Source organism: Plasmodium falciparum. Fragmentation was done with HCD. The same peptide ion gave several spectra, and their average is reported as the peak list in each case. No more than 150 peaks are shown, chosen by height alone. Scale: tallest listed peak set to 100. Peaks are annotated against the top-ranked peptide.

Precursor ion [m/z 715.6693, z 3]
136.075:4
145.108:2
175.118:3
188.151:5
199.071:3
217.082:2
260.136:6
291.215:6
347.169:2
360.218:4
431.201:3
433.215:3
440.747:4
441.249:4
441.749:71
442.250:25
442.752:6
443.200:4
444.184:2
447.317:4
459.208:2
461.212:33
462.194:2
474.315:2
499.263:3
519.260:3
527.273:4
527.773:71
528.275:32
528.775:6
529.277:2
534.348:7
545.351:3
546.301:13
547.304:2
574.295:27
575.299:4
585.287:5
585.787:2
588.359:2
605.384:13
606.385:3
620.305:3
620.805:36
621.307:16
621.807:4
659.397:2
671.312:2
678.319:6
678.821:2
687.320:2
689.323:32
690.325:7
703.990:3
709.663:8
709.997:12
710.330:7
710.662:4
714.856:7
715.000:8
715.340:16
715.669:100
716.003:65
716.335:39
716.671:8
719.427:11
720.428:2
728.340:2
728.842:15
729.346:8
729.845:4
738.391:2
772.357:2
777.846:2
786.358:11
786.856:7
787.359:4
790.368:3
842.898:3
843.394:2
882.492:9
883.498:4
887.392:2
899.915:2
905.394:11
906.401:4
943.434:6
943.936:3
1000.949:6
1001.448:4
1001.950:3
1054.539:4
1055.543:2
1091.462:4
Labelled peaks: 175.118 = y1 +R, 447.317 = y2 +K[iTRAQ4plex], 534.348 = y3 +S, 605.384 = y4 +A, 719.427 = y5 +N, 360.218 = y5(2+), 882.492 = y6 +Y, 441.749 = y6(2+), 499.263 = y7(2+) +D, 1054.539 = y8 +G, 527.773 = y8(2+), 585.287 = y9(2+) +D, 620.805 = y10(2+) +A, 678.319 = y11(2+) +D, 728.842 = y12(2+) +T, 786.358 = y13(2+) +D, 842.898 = y14(2+) +I, 899.915 = y15(2+) +N, 943.434 = y16(2+) +S, 260.136 = b1 +[iTRAQ4plex]-D, 347.169 = b2 +S, 461.212 = b3 +N, 574.295 = b4 +I, 689.323 = b5 +D, 790.368 = b6 +T, 905.394 = b7 +D, 1091.462 = b9 +AD, 588.359 = y4-NH3, 519.260 = y8-NH3(2+), 777.846 = y13-NH3(2+), 443.200 = b3-H2O, 444.184 = b3-NH3, 671.312 = b5-H2O, 772.357 = b6-H2O, 887.392 = b7-H2O, 433.215 = a3, 546.301 = a4, 709.663 = precursor-H2O(3+), 709.997 = precursor-NH3(3+), 715.669 = precursor(3+), 199.071 = int(DT-H2O), 217.082 = int(DT), 136.075 = imm Y, 145.108 = whole tag, 442.250 = y6(2+)+i, 442.752 = y6(2+)+2i, 528.275 = y8(2+)+i, 528.775 = y8(2+)+2i, 529.277 = y8(2+)+3i, 547.304 = a4+i, 575.299 = b4+i, 585.787 = y9(2+)+i, 606.385 = y4+i, 621.307 = y10(2+)+i, 621.807 = y10(2+)+2i, 678.821 = y11(2+)+i, 690.325 = b5+i, 710.330 = precursor-NH3(3+)+i, 710.662 = precursor-NH3(3+)+2i, 716.003 = precursor(3+)+i, 716.335 = precursor(3+)+2i, 716.671 = precursor(3+)+3i, 720.428 = y5+i, 729.346 = y12(2+)+i, 729.845 = y12(2+)+2i, 786.856 = y13(2+)+i, 787.359 = y13(2+)+2i, 843.394 = y14(2+)+i, 883.498 = y6+i, 906.401 = b7+i, 943.936 = y16(2+)+i, 1055.543 = y8+i
Suggested sequence: [iTRAQ4plex]-DSNIDTDADGDYNASK[iTRAQ4plex]R [0.99]
Cleavages seen: 16 of 16
Stretches of unproven order: none